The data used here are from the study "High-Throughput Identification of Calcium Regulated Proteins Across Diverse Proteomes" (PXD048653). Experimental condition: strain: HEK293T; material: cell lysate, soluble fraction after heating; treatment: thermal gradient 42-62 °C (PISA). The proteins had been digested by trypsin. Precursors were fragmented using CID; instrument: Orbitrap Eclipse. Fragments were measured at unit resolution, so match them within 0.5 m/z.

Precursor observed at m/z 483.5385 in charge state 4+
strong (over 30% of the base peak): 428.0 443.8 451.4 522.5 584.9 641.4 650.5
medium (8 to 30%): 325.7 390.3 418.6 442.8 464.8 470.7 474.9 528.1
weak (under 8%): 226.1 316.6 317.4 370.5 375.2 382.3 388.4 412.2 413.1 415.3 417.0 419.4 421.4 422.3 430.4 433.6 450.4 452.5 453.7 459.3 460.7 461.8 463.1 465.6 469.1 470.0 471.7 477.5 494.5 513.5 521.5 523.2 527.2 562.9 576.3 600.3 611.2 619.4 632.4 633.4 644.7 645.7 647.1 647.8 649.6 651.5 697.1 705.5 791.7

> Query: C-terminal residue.
K = lysine.

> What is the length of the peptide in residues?
The peptide has 12 residues.

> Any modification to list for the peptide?
Yes, the peptide has a TMTpro tag on the N-terminus and a TMTpro tag on K12.

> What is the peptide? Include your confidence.
#1 (tmtpro)-HLNATVNNLQAK(tmtpro) (99%)

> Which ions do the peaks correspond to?
| m/z | ion |
|---|---|
| 325.7 | y3 2+ |
| 451.4 | y1 |
| 452.5 | y1 M+1 |
| 470.7 | b6 2+ |
| 522.5 | y2 |
| 528.1 | b7 2+ |
| 584.9 | b8 2+ |
| 641.4 | a3 or b9 2+ |
| 650.5 | y3 |

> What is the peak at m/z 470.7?
Assignment for m/z 470.7: b6 2+, i.e. the first 6 residues (HLNATV), charge 2+.